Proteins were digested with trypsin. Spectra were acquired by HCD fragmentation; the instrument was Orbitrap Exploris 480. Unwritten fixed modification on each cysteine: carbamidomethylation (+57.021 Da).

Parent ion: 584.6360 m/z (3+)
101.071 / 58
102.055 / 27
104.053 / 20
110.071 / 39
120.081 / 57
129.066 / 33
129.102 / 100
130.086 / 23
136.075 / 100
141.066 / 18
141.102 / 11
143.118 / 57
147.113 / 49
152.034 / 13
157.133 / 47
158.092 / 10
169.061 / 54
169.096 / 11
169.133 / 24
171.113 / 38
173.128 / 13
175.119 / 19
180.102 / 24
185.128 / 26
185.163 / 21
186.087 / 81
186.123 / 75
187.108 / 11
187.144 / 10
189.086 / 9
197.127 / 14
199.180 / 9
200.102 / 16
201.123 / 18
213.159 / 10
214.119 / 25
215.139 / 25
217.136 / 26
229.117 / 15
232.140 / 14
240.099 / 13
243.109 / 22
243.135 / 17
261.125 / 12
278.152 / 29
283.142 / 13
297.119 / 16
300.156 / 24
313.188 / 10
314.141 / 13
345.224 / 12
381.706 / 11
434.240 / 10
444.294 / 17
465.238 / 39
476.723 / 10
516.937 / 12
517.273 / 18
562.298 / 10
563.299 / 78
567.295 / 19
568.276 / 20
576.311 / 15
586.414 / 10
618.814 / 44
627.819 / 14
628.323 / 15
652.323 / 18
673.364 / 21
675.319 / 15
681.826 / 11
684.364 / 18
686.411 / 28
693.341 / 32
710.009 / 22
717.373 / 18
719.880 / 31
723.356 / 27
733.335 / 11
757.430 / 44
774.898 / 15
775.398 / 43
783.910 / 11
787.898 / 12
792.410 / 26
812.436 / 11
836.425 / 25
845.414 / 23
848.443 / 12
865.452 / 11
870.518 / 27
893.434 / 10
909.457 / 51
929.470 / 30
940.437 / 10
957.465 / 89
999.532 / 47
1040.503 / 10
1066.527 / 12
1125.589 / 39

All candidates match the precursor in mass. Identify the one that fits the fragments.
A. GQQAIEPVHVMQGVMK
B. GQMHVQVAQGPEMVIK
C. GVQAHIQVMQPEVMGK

Candidate A. The matched b and y ions number 15 for A, 3 for B and 3 for C.

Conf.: almost certain
Ion assignments: y1 = 147.113, y2 = 278.152, y4 = 434.240, y5 = 562.298, y6 = 693.341, y7 = 792.410, y8 = 929.470, y8 2+ = 465.238, y10 = 1125.589, y10 2+ = 563.299, y11 2+ = 627.819, y12 2+ = 684.364, y13 2+ = 719.880, y14 2+ = 783.910, b2 = 186.087, y1-H2O = 129.102, y1-NH3 = 130.086, y2-NH3 = 261.125, y11-H2O 2+ = 618.814, y14-H2O 2+ = 774.898, b2-NH3 = 169.061, b3-NH3 = 297.119, a2 = 158.092, internal QAI = 313.188, immonium Q = 101.071, immonium E = 102.055, immonium M = 104.053, immonium H = 110.071, y11 2+ isotope = 628.323